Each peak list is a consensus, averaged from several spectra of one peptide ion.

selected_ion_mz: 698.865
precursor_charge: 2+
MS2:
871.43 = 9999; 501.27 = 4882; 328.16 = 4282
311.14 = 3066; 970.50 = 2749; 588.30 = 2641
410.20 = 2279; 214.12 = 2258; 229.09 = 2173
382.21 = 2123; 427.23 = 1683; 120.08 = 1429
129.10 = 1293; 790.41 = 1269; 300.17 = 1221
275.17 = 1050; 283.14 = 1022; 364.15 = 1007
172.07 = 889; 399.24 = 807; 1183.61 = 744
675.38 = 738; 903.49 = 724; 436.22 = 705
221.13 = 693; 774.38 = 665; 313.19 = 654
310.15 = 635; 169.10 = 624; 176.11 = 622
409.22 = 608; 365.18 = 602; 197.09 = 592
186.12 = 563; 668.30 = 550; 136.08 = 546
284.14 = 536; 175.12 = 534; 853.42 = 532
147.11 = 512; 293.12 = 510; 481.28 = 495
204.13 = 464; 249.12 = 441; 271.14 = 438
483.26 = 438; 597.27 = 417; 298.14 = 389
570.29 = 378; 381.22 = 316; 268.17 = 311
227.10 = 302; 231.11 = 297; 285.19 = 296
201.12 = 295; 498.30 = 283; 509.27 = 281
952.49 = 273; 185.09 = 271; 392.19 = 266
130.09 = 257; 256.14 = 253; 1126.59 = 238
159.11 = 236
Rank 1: VNGGVVPWSPEAGK - confident, 98%
PTMs: none; Explained intensity: 77%; Backbone bonds with an ion: 11 of 13
Peak identities: [(129.10, "y1-18"), (130.09, "y1-17"), (147.11, "y1"), (172.07, "int NG"), (185.09, "int SP"), (186.12, "a2"), (197.09, "b2-17"), (204.13, "y2"), (214.12, "b2"), (227.10, "int PE"), (229.09, "int NGG"), (256.14, "int PW-28"), (271.14, "b3"), (275.17, "y3"), (284.14, "int PW"), (298.14, "int PEA"), (300.17, "a4"), (310.15, "b4-18"), (311.14, "b4-17"), (313.19, "int GGVV"), (328.16, "b4"), (399.24, "a5"), (409.22, "b5-18"), (410.20, "b5-17"), (427.23, "b5"), (436.22, "y8^2"), (483.26, "y5-18"), (501.27, "y5"), (509.27, "b6-17"), (570.29, "y6-18"), (588.30, "y6"), (597.27, "int PWSPE"), (668.30, "int PWSPEA"), (774.38, "y7"), (853.42, "y8-18"), (871.43, "y8"), (952.49, "y9-18"), (970.50, "y9"), (1126.59, "y11"), (1183.61, "y12")]

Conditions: organism=Escherichia coli. Fragmentation: HCD.